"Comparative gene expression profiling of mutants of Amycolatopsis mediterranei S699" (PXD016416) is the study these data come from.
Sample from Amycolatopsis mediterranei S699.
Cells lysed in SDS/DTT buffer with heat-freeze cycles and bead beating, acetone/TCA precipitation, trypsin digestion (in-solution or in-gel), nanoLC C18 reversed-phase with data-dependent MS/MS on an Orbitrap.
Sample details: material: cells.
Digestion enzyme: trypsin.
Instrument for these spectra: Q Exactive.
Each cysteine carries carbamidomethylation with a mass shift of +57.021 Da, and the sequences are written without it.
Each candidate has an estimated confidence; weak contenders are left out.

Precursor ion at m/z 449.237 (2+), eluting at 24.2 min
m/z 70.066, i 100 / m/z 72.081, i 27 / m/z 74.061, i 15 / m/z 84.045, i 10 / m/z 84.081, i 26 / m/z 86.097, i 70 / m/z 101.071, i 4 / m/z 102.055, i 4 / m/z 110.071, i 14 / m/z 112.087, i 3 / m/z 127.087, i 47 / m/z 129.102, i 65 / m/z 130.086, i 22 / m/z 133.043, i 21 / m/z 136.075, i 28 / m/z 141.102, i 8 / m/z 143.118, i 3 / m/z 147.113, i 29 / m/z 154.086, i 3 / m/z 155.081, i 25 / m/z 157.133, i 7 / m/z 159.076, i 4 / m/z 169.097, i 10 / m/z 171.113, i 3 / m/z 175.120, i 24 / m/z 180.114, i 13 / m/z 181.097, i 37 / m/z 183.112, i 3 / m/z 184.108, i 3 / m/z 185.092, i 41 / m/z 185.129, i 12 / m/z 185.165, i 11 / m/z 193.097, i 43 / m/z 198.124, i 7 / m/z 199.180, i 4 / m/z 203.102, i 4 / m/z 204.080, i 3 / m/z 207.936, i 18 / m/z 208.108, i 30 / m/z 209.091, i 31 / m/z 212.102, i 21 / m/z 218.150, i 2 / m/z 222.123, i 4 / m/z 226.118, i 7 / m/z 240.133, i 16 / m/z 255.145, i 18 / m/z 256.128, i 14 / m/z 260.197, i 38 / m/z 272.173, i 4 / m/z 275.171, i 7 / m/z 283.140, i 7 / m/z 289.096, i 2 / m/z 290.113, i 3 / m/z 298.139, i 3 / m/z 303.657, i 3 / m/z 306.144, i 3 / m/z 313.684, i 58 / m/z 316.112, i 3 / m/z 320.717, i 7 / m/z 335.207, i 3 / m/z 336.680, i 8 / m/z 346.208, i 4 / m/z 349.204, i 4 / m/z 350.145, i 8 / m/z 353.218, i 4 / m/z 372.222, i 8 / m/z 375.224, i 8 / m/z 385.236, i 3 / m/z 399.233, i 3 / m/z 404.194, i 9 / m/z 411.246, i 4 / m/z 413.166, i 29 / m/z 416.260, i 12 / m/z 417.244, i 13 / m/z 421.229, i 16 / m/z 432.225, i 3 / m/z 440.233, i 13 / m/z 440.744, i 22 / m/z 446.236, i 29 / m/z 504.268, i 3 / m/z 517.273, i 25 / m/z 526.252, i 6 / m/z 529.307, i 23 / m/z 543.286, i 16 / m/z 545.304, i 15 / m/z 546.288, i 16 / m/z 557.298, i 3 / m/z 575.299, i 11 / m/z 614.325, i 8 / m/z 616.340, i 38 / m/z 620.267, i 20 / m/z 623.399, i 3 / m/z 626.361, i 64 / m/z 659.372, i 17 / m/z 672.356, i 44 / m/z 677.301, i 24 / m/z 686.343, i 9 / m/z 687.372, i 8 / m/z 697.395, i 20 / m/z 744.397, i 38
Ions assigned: {"y1 +K": 147.113, "y2 +L": 260.197, "y3 +D": 375.224, "y4 +E": 504.268, "y5 +A": 575.299, "y6 +P": 672.356, "y6++": 336.680, "b2 +QP": 226.118, "y1-H2O": 129.102, "y1-NH3": 130.086, "y5-H2O": 557.298, "b2-H2O": 208.108, "b2-NH3": 209.091, "b3-NH3": 306.144, "b6-H2O": 620.267, "a1": 101.071, "a2": 198.124, "precursor-H2O++": 440.233, "internal-PAE": 298.139, "internal-AED": 316.112, "internal-PAED": 413.166, "internal-PAEDL": 526.252, "imm. P": 70.066, "imm. E-H2O": 84.045, "imm. K-NH3": 84.081, "imm. L/I": 86.097, "imm. E": 102.055}
Likeliest peptide: QPPAEDLK, high
Calculated mass: 896.4603 Da; Cleavages seen: 6 of 7; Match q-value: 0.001; From protein: Ribosome maturation factor RimP (rimP, A0A9R0P2F4); Residues: 139-146; Taxon: Amycolatopsis mediterranei; Precursor neutral mass: 896.459 Da; Order not shown by the fragments: Q1-P2